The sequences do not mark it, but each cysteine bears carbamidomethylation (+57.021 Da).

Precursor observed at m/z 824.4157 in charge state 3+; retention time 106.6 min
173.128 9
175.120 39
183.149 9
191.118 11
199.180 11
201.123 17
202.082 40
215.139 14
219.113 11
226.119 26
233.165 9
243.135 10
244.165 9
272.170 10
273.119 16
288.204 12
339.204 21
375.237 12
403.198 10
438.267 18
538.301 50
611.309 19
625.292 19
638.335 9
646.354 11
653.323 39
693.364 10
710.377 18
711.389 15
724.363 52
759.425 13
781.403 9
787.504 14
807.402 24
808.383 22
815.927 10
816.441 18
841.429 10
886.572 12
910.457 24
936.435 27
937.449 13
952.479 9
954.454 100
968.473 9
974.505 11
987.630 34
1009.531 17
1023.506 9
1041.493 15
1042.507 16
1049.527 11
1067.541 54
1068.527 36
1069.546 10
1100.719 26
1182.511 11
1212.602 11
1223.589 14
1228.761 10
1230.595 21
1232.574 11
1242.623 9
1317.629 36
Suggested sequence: SNAPQIVAEMLSYLETADYSIR (99%)
Modifications: none
Elemental formula: C108H171N27O37S
Cleavages seen: 16 of 21
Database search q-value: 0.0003
From protein: AP-2 complex subunit alpha-2 (AP2A2, O94973)
Location: 399-420
Precursor neutral mass: 2470.225 Da
Matched peaks: 173.128 int(LS-CO) | 175.120 y1 | 201.123 int(LS) | 202.082 b2 | 215.139 int(LE-CO) | 226.119 int(PQ) | 243.135 int(LE) | 273.119 b3 | 288.204 y2 | 339.204 int(PQI) | 375.237 y3 | 538.301 y4 | 611.309 b6 | 653.323 y5 | 693.364 b7-NH3 | 710.377 b7 | 724.363 y6 | 807.402 y7-H2O | 808.383 y7-NH3 | 910.457 b9 | 936.435 y8-H2O | 954.454 y8 | 1023.506 b10-H2O | 1041.493 b10 | 1042.507 y18-H2O(2+) | 1049.527 y9-H2O | 1067.541 y9 | 1212.602 y10-H2O | 1223.589 b12-H2O | 1230.595 y10 | 1317.629 y11

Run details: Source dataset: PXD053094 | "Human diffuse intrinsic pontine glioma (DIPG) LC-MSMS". organism=Homo sapiens. Experimental condition: material: anti-Flag immunoprecipitate from whole-cell lysate; extract: Flag affinity pull-down, SDS-PAGE gel bands. Peptides were produced with trypsin as the protease. Instrument: Q Exactive HF (fragmentation by HCD).